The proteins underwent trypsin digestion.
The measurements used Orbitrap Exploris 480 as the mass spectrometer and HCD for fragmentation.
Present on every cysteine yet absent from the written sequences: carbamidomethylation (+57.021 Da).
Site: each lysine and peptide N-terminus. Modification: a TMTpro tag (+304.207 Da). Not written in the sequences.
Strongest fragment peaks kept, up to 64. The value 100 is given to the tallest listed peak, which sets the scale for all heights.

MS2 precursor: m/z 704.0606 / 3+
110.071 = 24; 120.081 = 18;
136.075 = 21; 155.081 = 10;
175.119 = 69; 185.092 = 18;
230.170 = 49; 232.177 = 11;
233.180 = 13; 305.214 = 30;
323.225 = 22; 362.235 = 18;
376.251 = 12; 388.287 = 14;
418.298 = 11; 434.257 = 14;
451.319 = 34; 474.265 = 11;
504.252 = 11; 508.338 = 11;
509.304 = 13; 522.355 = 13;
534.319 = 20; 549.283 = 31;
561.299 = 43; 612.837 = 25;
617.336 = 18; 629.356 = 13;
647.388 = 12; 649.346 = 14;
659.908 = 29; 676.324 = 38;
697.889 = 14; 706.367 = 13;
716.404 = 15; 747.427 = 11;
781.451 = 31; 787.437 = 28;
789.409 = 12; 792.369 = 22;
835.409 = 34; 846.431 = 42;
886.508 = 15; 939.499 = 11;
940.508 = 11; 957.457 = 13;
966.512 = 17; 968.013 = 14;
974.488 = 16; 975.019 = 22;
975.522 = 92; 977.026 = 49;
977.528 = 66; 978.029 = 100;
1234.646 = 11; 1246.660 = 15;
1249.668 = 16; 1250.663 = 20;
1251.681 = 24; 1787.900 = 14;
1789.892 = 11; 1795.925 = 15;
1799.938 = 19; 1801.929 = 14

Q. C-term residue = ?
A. Arginine [R].

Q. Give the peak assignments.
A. 175.119 y1+ +R, 504.252 y4+ +SQN, 617.336 y5+ +L, 716.404 y6+ +V, 787.437 y7+ +A, 886.508 y8+ +V, 659.908 y9++ +K, 781.451 y11++ +QD, 434.257 b1+ +E, 549.283 b2+ +D, 792.369 b4+ +QD, 612.837 b5++ +K, 697.889 b7++ +VA, 747.427 b8++ +V, 649.346 a3+, 305.214 intact tag

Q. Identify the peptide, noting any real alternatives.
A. EDQDKVAVLSQNR (99%)